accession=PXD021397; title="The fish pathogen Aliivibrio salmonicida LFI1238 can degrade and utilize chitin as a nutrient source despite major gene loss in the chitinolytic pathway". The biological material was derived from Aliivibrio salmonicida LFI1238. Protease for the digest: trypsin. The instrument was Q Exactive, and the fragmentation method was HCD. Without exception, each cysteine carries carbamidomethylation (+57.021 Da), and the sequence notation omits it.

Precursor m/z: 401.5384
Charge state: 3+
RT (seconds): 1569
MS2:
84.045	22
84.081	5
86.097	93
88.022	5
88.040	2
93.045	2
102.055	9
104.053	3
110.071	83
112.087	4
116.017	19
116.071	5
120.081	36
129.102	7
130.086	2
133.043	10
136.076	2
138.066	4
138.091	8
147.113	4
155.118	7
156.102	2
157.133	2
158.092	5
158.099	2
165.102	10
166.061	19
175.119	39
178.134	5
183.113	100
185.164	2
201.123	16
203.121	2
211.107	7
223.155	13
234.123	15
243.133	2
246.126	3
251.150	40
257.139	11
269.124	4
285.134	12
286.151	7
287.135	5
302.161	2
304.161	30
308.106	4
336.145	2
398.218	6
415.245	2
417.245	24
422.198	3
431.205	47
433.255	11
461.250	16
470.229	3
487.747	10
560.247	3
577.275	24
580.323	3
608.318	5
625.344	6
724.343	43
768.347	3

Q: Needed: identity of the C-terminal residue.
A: Arginine (R)

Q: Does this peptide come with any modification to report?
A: No, nothing to report.

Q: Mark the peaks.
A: {"imm(E-H2O)": 84.045, "imm(L/I)": 86.097, "a1": 102.055, "imm(H)": 110.071, "imm(R-NH3)": 112.087, "imm(F)": 120.081, "imm(C(cam))": 133.043, "y1-NH3": 158.092, "y1": 175.119, "a2": 201.123, "b2-H2O": 211.107, "internal LH-CO": 223.155, "internal IE": 243.133, "internal LH": 251.150, "internal HF-CO": 257.139, "internal HF": 285.134, "y2-H2O": 286.151, "y2-NH3": 287.135, "y2": 304.161, "internal FC": 308.106, "internal LHF": 398.218, "y3": 417.245, "y6-H2O++": 422.198, "y6++": 431.205, "b4-H2O": 461.250, "y7++": 487.747, "y4-NH3": 560.247, "y4": 577.275, "b5-H2O": 608.318, "y5": 724.343, "b6-H2O": 768.347}

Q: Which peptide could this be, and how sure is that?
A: EVLHFCIER (confidence 99%)

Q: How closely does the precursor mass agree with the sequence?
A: The m/z calculates to 401.5377, so the error is +1.7 ppm.